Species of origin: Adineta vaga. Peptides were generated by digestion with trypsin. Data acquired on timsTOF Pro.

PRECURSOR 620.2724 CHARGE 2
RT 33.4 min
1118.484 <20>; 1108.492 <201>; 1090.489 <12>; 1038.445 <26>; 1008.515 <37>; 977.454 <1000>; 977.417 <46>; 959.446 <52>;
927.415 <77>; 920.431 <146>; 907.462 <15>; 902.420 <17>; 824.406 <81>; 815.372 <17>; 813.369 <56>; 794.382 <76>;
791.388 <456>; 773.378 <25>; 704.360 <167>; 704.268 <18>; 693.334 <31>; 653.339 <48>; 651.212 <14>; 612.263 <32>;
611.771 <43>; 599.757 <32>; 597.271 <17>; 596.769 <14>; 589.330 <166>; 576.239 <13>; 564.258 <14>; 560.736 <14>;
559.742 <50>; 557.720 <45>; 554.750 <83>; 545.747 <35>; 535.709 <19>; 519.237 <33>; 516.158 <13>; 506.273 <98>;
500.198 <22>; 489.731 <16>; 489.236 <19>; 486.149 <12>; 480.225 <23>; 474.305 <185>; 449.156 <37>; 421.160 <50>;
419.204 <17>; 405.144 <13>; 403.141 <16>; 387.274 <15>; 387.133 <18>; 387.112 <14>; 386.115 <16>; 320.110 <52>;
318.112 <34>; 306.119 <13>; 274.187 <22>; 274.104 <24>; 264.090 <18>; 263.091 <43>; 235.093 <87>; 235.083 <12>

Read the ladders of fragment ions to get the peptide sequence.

The neutral mass is 1238.530 Da for the 2+ precursor at m/z 620.2724.

y fragments, read from the C-terminus, starting with one water and one proton (19.018):
y2 274.187: +255.169 = a gap that could be R + V
y3 387.274: +113.087 = L/I
y4 474.305: +87.031 = S
y5 589.330: +115.025 = D
y6 704.360: +115.030 = D
y7 791.388: +87.028 = S
y8 920.431: +129.043 = E
y9 977.454: +57.023 = G
y10 1108.492: +131.038 = M
Interval from the last y ion to the full peptide (MH+): 131.05 = M

b ladder (N-terminus first), start = proton (1.007):
b2 263.091: +262.084 = a gap that could be D + F, or M + M
b3 320.110: +57.019 = G
b4 449.156: +129.046 = E
b6 651.212: +202.056 = a gap that could be D + S

What the steps support is MMGESDDSL(255.169 Da); they leave the rest open. Mass does not tell L from I, so L stands for either.

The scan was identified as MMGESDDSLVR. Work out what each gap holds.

255.169 = VR (calculated 255.170)
Peptide mass: 1238.527 Da (calculated).

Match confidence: 90%
Also possible: MMGESDDSIVR, 10%
Explained peaks (first sequence):
977.454: y9
791.388: y7
1108.492: y10
474.305: y4
704.360: y6
589.330: y5
920.431: y8
235.093: a2
554.750: y10^2+
320.110: b3
959.446: y9-H2O
421.160: a4
263.091: b2
449.156: b4
545.747: y10-H2O^2+
318.112: int MGE
773.378: y7-H2O
274.104: int GES
480.225: y9-H2O^2+
274.187: y2
489.236: y9^2+
902.420: y8-H2O
387.274: y3
651.212: b6
405.144: int MGES
1090.489: y10-H2O